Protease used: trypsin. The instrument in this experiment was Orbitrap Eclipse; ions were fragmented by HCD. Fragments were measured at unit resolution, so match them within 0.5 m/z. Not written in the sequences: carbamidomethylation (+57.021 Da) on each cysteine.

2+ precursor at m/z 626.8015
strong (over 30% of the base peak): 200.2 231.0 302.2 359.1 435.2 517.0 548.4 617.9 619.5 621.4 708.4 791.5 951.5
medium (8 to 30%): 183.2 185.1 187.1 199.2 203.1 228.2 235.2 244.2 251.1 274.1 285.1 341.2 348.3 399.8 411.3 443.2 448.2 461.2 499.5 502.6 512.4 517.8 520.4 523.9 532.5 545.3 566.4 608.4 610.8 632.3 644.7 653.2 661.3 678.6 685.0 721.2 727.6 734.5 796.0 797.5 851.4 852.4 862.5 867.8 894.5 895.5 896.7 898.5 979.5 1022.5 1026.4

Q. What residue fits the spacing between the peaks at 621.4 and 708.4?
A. Taking the difference yields 87.0, in agreement with serine (S), residue mass 87.0.

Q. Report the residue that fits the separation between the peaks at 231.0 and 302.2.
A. Gap of 71.2 observed, consistent with residue mass 71.0 for alanine (A).

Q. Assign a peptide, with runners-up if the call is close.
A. DDAGWSPLHIAA, 99%

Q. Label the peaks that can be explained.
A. 203.1 a2, 231.0 b2, 274.1 y3 or a3, 302.2 b3, 341.2 b4-H2O, 359.1 b4, 411.3 y4, 545.3 b5, 617.9 precursor-H2O(2+), 621.4 y6, 632.3 b6, 708.4 y7, 894.5 y8, 895.5 y8 isotope, 951.5 y9, 979.5 b9, 1022.5 y10

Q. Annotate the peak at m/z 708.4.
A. m/z 708.4 is labelled y7, which refers to the last 7 residues (SPLHIAA), charge 1+.

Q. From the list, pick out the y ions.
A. y4, y6, y7, y8, y9 and y10.